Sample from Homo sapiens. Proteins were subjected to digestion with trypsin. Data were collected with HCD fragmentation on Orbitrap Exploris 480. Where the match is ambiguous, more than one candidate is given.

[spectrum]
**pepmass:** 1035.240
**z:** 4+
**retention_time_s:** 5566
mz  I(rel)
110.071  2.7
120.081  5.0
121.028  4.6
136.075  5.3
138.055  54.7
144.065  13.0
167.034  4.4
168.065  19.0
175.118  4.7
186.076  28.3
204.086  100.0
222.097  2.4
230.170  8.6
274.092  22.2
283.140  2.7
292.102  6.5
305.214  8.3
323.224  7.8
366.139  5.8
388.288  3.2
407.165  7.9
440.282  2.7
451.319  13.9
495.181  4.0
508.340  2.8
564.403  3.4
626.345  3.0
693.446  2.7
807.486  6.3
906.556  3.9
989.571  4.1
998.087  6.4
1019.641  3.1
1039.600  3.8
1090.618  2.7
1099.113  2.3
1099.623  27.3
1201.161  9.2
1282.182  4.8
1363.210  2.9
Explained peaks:
* 451.319 = y1
* 564.403 = y2
* 693.446 = y3
* 807.486 = y4
* 906.556 = y5
* 1019.641 = y6
* 138.055 = HexNAc fragment
* 144.065 = HexNAc fragment
* 168.065 = HexNAc-2H2O
* 186.076 = HexNAc-H2O
* 204.086 = HexNAc
* 366.139 = HexHexNAc
* 998.087 = Y0++
* 1099.623 = Y1++
* 1201.161 = Y2++
* 1282.182 = Y3++
* 1363.210 = Y4++
* 440.282 = int. LLVN
* 305.214 = cleaved tag
Ranked matches: {"(tmtpro)-EVNDTLLVNELK(tmtpro) with an N-glycan of about 2143 Da, composition not settled": "90%"}
Observed mass: 4136.931 Da